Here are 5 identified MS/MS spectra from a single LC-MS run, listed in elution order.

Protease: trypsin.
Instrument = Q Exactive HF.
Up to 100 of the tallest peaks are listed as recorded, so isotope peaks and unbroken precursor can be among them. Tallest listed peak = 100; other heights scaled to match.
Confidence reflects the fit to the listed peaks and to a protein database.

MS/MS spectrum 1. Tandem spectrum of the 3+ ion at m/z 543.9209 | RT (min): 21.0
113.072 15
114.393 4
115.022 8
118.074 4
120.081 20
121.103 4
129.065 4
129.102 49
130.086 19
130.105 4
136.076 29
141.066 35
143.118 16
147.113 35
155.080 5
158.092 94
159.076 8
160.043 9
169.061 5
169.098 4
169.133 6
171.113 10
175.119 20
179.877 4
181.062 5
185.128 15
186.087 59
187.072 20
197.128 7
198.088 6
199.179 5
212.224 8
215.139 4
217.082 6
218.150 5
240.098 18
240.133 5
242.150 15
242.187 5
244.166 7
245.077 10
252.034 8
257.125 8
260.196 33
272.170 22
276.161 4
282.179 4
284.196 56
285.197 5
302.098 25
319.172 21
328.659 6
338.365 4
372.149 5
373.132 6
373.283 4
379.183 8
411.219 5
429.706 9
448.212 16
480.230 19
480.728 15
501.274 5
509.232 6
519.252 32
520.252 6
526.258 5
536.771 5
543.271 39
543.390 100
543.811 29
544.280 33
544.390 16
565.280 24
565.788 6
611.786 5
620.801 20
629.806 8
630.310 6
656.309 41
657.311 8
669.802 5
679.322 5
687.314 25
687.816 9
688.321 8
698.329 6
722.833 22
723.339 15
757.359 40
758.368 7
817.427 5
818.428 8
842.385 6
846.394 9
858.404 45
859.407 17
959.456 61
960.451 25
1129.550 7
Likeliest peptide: NAADEGLTTTHAESGR, probability 0.99
Monoisotopic mass: 1628.7390 Da | Explained intensity: 51% | Cleavages seen: 13 of 15 | Precursor neutral mass: 1628.741 Da | Order taken from the database: N1-A2, S14-G15
Peak assignments: 175.119 = y1; 319.172 = y3; 448.212 = y4; 519.252 = y5; 656.309 = y6; 328.659 = y6++; 757.359 = y7; 379.183 = y7++; 858.404 = y8; 429.706 = y8++; 959.456 = y9; 480.230 = y9++; 536.771 = y10++; 1129.550 = y11; 565.280 = y11++; 629.806 = y12++; 687.314 = y13++; 722.833 = y14++; 186.087 = b2; 257.125 = b3; 372.149 = b4; 620.801 = y12-H2O++; 169.061 = b2-NH3; 240.098 = b3-NH3; 158.092 = a2; 143.118 = internal GL-CO; 159.076 = internal AD-CO; 171.113 = internal GL; 187.072 = internal AD; 197.128 = internal LT-H2O; 215.139 = internal LT; 217.082 = internal ES; 245.077 = internal DE; 302.098 = internal DEG; 373.132 = internal ADEG; 480.728 = y9++ M+1; 520.252 = y5 M+1; 630.310 = y12++ M+1; 657.311 = y6 M+1; 687.816 = y13++ M+1; 688.321 = y13++ M+2; 723.339 = y14++ M+1; 758.368 = y7 M+1; 859.407 = y8 M+1

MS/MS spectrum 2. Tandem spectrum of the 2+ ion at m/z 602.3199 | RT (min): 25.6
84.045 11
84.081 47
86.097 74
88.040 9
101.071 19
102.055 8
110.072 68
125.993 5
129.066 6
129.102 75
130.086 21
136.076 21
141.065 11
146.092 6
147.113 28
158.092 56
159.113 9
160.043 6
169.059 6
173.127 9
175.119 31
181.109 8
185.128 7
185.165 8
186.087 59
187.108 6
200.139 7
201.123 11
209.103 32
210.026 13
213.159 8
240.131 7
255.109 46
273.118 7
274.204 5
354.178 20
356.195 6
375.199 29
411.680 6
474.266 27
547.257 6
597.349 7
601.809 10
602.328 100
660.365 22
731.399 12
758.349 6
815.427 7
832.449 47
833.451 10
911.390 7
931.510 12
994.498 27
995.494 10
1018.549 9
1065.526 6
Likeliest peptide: NASVTASVVGNGK, probability 0.99
Monoisotopic mass: 1202.6255 Da | Explained intensity: 50% | Cleavages seen: 8 of 12 | Precursor neutral mass: 1202.625 Da | Order taken from the database: N1-A2, S7-V8, G10-G12
Peak assignments: 147.113 = y1; 375.199 = y4; 474.266 = y5; 660.365 = y7; 731.399 = y8; 832.449 = y9; 931.510 = y10; 1018.549 = y11; 186.087 = b2; 273.118 = b3; 129.102 = y1-H2O; 130.086 = y1-NH3; 187.108 = y2-NH3; 815.427 = y9-NH3; 169.059 = b2-NH3; 255.109 = b3-H2O; 354.178 = b4-H2O; 158.092 = a2; 173.127 = internal VT-CO; 201.123 = internal VT; 84.081 = immonium K-NH3; 833.451 = y9 M+1

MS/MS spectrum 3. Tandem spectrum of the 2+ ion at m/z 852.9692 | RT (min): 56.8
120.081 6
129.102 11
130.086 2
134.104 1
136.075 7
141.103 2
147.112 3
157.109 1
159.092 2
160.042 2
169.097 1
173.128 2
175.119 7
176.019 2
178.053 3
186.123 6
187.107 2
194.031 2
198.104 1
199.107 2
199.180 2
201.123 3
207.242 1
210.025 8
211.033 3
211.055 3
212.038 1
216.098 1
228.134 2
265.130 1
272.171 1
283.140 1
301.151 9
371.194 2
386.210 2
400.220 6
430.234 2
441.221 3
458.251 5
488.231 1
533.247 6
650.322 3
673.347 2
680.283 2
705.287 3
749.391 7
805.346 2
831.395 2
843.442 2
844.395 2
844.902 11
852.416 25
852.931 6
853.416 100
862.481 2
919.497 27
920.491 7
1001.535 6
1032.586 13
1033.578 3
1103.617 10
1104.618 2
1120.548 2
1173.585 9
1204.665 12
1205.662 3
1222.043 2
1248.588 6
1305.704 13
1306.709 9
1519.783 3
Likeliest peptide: GKDVTTALGIVTYNPR, probability 0.99
Monoisotopic mass: 1703.9206 Da | Explained intensity: 37% | Cleavages seen: 13 of 15 | Precursor neutral mass: 1703.924 Da | Order taken from the database: G1-K2, T12-Y13
Peak assignments: 175.119 = y1; 272.171 = y2; 386.210 = y3; 650.322 = y5; 749.391 = y6; 862.481 = y7; 919.497 = y8; 1032.586 = y9; 1103.617 = y10; 1204.665 = y11; 1305.704 = y12; 1519.783 = y14; 186.123 = b2; 301.151 = b3; 400.220 = b4; 673.347 = b7; 843.442 = b9; 157.109 = y1-H2O; 169.097 = b2-NH3; 283.140 = b3-H2O; 173.128 = internal VT-CO; 201.123 = internal VT; 136.075 = immonium Y; 1104.618 = y10 M+1; 1205.662 = y11 M+1; 1306.709 = y12 M+1

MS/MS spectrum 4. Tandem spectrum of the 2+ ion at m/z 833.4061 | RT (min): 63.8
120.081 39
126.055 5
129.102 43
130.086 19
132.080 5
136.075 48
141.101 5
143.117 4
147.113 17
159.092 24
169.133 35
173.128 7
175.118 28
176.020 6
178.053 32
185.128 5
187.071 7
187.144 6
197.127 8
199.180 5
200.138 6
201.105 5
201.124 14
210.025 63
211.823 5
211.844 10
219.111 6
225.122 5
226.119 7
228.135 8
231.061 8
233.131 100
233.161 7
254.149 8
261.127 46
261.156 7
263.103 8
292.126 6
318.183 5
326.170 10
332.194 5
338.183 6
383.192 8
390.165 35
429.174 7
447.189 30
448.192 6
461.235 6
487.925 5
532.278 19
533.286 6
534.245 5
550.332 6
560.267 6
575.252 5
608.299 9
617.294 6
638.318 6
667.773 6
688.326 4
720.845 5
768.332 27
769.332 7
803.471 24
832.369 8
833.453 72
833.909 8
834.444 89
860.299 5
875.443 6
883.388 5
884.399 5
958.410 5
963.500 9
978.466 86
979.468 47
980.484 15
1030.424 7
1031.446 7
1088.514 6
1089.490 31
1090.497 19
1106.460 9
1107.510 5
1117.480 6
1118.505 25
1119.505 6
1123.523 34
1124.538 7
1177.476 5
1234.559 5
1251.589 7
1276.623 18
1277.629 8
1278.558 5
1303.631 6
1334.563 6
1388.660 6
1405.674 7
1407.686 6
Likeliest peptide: M(ox)IEGIQPIC(cam)FENAK, probability 0.99
Monoisotopic mass: 1664.7902 Da | Explained intensity: 46% | Cleavages seen: 10 of 13 | Precursor neutral mass: 1664.798 Da | Order taken from the database: M1-I2, P7-I8, N12-A13
Peak assignments: 147.113 = y1; 332.194 = y3; 461.235 = y4; 608.299 = y5; 768.332 = y6; 978.466 = y8; 1276.623 = y11; 1405.674 = y12; 261.127 = b2; 390.165 = b3; 447.189 = b4; 560.267 = b5; 688.326 = b6; 129.102 = y1-H2O; 130.086 = y1-NH3; 200.138 = y2-H2O; 201.124 = y2-NH3; 1088.514 = y9-H2O; 1089.490 = y9-NH3; 1388.660 = y12-NH3; 197.127 = b2-CH4SO; 326.170 = b3-CH4SO; 383.192 = b4-CH4SO; 429.174 = b4-H2O; 233.131 = a2; 532.278 = a5; 120.081 = immonium F; 448.192 = b4 M+1; 533.286 = a5 M+1; 769.332 = y6 M+1; 979.468 = y8 M+1; 1090.497 = y9-NH3 M+1; 1277.629 = y11 M+1

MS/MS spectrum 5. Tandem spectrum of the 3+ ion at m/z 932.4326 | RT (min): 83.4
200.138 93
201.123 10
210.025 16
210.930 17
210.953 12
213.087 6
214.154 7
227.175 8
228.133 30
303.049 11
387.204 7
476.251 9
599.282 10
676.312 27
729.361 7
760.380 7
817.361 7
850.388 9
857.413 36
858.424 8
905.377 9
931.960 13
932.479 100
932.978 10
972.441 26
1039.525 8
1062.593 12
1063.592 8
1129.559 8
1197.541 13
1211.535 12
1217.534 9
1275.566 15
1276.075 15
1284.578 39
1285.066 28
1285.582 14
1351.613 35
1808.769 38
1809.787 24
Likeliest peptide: NIFTVQFHPEAC(cam)PGPQDSGYLFDR, probability 0.90
Monoisotopic mass: 2794.2809 Da | Explained intensity: 55% | Cleavages seen: 7 of 23 | Precursor neutral mass: 2794.276 Da | Order taken from the database: N1-I2, F3-T4, V5-H8, P9-C12, P13-G14, P15-Q16, S18-R24
Peak assignments: 857.413 = y7; 972.441 = y8; 1197.541 = y10; 599.282 = y10++; 1351.613 = y12; 676.312 = y12++; 1808.769 = y16; 1284.578 = y22++; 228.133 = b2; 476.251 = b4; 1275.566 = y22-H2O++; 200.138 = a2; 201.123 = internal TV; 858.424 = y7 M+1; 1276.075 = y22-H2O++ M+1; 1809.787 = y16 M+1